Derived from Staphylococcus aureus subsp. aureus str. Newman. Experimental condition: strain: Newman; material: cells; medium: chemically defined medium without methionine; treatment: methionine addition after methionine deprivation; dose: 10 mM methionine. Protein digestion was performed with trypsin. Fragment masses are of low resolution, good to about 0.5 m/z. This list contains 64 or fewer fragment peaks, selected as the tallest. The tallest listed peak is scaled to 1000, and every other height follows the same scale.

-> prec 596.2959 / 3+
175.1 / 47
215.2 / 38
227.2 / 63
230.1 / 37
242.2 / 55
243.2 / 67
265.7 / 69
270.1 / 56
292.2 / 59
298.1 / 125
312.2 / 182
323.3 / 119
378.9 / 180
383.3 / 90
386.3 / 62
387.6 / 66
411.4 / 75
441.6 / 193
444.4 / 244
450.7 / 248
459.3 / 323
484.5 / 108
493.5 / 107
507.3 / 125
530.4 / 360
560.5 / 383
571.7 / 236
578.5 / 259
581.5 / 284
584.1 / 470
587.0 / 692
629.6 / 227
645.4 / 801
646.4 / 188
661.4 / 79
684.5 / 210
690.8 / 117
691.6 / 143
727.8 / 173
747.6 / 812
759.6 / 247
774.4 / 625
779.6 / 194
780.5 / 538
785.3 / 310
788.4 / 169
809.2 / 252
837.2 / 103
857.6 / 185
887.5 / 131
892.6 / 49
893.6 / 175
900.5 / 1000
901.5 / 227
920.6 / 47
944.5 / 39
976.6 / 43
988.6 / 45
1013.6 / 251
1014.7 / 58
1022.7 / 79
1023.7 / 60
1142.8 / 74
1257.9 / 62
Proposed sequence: (cam)-IVREESELEDAFHR [65%]
Explained peaks:
175.1: y1
230.1: y3(2+)
242.2: a2
265.7: y4(2+)
270.1: b2
312.2: y2
323.3: y5(2+)
386.3: b6(2+)
444.4: y7(2+)
450.7: b7(2+)
459.3: y3
507.3: b8(2+)
530.4: y4
571.7: b9(2+)
629.6: b10(2+)
645.4: y5
646.4: y5 13C
684.5: b5
759.6: y12(2+)
774.4: y6
809.2: y13(2+)
887.5: y7
900.5: b7
901.5: b7 13C
1013.6: b8
1014.7: b8 13C
1142.8: b9
1257.9: b10